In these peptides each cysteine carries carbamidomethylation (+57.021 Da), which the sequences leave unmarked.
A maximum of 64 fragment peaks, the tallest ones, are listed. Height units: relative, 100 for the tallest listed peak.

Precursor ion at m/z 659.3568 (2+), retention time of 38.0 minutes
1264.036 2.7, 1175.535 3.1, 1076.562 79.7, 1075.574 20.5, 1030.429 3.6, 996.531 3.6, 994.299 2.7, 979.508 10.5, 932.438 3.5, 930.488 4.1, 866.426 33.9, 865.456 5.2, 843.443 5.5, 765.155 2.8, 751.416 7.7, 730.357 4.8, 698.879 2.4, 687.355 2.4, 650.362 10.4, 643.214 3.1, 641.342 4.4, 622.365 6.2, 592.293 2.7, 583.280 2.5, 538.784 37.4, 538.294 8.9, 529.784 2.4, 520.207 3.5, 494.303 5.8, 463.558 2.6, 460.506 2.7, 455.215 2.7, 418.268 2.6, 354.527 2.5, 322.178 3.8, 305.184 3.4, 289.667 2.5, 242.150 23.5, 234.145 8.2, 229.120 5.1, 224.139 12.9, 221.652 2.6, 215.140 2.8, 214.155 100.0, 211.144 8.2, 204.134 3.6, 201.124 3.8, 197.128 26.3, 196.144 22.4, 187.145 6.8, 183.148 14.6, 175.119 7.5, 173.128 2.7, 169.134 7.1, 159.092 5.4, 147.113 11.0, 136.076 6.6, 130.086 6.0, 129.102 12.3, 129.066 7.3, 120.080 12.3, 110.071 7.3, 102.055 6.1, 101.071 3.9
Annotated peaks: 101.071 (a1), 102.055 (immonium E), 120.080 (immonium F), 129.102 (y1-H2O), 130.086 (y1-NH3), 147.113 (y1), 173.128 (int. LS-CO), 183.148 (int. IP-CO), 201.124 (int. LS), 211.144 (int. IP), 214.155 (a2), 224.139 (b2-H2O), 229.120 (int. LN[+0.9840]), 234.145 (y2), 242.150 (b2), 322.178 (b3-NH3), 455.215 (int. PLN[+0.9840]E), 494.303 (y4), 520.207 (int. N[+0.9840]EQF), 529.784 (y9-H2O^2+), 538.784 (y9^2+), 866.426 (y7), 979.508 (y8), 1076.562 (y9)
Top hit: QIPLN[+0.9840]EQFLSK (very likely) or QIPLNEQ[+0.9840]FLSK (long shot)
PTMs: deamidation on N5; Precursor error: +1.1 ppm; Matched intensity: 64%; Bond coverage: 6 of 10; Neutral mass: 1316.699 Da

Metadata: The analysed material came from Homo sapiens. The proteins were cleaved with trypsin. The method of fragmentation was HCD.